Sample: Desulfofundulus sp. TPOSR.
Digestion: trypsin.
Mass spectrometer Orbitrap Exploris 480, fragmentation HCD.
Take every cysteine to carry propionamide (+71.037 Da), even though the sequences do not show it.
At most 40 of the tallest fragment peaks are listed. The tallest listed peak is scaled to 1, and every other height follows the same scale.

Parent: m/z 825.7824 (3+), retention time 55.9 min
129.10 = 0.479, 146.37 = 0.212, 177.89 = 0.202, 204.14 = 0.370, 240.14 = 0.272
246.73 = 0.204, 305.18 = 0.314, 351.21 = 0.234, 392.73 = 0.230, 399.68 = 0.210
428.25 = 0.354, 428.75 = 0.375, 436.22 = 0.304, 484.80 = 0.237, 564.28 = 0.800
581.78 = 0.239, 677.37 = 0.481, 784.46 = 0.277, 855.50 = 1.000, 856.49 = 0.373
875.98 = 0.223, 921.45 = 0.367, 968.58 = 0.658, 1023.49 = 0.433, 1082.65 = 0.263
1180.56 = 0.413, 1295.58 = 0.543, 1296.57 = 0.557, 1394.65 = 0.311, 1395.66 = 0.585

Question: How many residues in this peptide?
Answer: The peptide has 24 residues.

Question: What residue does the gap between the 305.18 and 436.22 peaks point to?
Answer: For a gap of 131.04, the match is methionine (M), with residue mass 131.04.

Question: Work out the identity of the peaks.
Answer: y2 +GK = 204.14 | y3 +T = 305.18 | y4 +M = 436.22 | y6 +GA = 564.28 | y7 +I = 677.37 | y12 = 1180.56 | y13 +D = 1295.58 | y14 +V = 1394.65 | b7 = 784.46 | b7++ = 392.73 | b8 +A = 855.50 | b8++ = 428.25 | b9 +L = 968.58 | b9++ = 484.80 | y1-H2O = 129.10 | b2-H2O = 240.14 | b8++ isotope = 428.75

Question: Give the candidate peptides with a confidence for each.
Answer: EKNLSVIALIVDGTTDEIGAMTGK [good]